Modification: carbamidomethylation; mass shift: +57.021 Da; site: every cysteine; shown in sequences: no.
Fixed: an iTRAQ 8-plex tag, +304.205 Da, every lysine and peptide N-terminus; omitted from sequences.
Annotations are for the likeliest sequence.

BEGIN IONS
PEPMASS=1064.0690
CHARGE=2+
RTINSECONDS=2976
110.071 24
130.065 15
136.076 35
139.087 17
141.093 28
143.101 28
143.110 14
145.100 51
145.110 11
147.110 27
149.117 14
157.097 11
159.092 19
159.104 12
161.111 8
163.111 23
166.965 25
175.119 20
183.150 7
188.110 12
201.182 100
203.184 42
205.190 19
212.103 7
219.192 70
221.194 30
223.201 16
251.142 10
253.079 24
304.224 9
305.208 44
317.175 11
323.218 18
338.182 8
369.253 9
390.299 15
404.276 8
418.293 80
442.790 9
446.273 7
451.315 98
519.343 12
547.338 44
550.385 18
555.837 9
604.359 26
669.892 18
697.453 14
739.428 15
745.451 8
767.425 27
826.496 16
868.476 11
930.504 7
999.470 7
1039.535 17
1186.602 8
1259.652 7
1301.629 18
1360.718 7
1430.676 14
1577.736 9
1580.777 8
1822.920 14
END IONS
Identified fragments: 451.315 is y1; 418.293 is b1; 547.338 is b2; 136.076 is Y immonium; 767.425 is b4; 604.359 is b3; 1301.629 is b9; 550.385 is y2; 1039.535 is b7; 826.496 is y4; 390.299 is a1; 739.428 is a4; 1430.676 is b10; 697.453 is y3; 519.343 is a2; 868.476 is b5; 1577.736 is b11; 1186.602 is b8; 1580.777 is y11; 1259.652 is y8
Shortlist:
  LEGYTGNFDEFVK, probability 99%
Theoretical neutral mass: 2126.1145 Da
Precursor mass error: +4.2 ppm
Matched intensity: 36%
Source protein: Sulfotransferase family cytosolic 1B member 1 (C7M84_025025, A0A3R7MNJ3)
Residues: 186-198
Protein's organism: Penaeus vannamei
Precursor neutral mass: 2126.123 Da

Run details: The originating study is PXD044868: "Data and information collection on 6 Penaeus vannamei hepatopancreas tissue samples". Species sampled: Penaeus vannamei. Sample conditions: material: hepatopancreas; treatment: white spot syndrome virus infection; time: 12 h post infection. Digestion protease: trypsin. The instrument in this experiment was Q Exactive HF.